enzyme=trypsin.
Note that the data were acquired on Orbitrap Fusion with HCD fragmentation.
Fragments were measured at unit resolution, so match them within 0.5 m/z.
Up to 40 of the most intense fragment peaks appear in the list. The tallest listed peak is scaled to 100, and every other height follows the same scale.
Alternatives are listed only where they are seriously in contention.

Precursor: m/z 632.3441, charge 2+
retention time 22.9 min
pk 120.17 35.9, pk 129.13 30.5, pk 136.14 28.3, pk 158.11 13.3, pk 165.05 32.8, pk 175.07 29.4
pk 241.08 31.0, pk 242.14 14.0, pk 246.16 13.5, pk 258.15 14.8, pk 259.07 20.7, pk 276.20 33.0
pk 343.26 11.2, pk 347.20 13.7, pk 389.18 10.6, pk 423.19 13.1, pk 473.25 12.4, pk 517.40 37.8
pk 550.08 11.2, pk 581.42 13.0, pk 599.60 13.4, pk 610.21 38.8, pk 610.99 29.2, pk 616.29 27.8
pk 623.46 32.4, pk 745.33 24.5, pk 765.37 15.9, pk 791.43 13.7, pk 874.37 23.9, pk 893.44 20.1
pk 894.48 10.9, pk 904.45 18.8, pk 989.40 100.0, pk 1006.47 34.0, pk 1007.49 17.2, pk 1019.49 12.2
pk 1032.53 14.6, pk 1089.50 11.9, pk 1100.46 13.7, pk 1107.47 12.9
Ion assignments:
- Imm-Y, 136.14
- y1-NH3, 158.11
- y1, 175.07
- b2-NH3, 241.08
- b2, 258.15
- a3, 343.26
- y4, 473.25
- precursor-H2O++, 623.46
- y6, 765.37
- b6, 791.43
- y7, 893.44
- y7 M+1, 894.48
- b7, 904.45
- y8, 1006.47
- y8 M+1, 1007.49
- b8, 1032.53
- b9, 1089.50
Ranked matches:
1) TRLQEYLQGR [99%]
Molecular formula: C54H90N18O17
Calculated monoisotopic mass: 1262.6731 Da
Explained intensity: 36%
Cleavages seen: 7 of 9
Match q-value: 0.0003
Precursor neutral mass: 1262.674 Da
Order not fixed by the main ion series: T1-R2, E5-Y6